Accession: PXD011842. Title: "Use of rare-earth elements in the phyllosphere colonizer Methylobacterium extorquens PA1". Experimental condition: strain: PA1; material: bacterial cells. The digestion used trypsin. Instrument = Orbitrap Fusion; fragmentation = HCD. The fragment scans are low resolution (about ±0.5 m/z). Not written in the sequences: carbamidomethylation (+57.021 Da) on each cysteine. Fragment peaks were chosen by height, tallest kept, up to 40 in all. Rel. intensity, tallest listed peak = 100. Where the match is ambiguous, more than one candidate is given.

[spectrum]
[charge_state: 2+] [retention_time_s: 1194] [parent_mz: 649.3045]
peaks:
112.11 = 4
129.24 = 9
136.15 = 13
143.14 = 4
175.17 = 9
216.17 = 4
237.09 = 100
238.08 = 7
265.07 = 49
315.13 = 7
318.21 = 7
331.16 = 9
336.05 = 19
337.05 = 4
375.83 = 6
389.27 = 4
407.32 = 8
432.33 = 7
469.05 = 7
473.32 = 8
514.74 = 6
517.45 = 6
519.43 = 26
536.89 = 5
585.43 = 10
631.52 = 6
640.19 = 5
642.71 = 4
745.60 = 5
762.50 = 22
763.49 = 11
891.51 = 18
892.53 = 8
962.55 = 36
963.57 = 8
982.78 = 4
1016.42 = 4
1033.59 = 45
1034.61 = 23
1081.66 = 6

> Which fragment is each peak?
  136.15 Imm-Y
  175.17 y1
  237.09 a2
  265.07 b2
  318.21 b3-H2O
  331.16 y3
  336.05 b3
  389.27 b4-H2O
  407.32 b4
  432.33 y4
  517.45 y10^2
  519.43 y5
  631.52 y6-NH3
  762.50 y7
  763.49 y7+i
  891.51 y8
  892.53 y8+i
  962.55 y9
  963.57 y9+i
  1033.59 y10
  1034.61 y10+i

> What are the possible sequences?
TYAAENESTGVR
Est. probability: 99%

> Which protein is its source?
SDR family NAD(P)-dependent oxidoreductase (KEC54_22170, A0AAX3WQI0), residues 171 to 182 (shared; other genes: 1).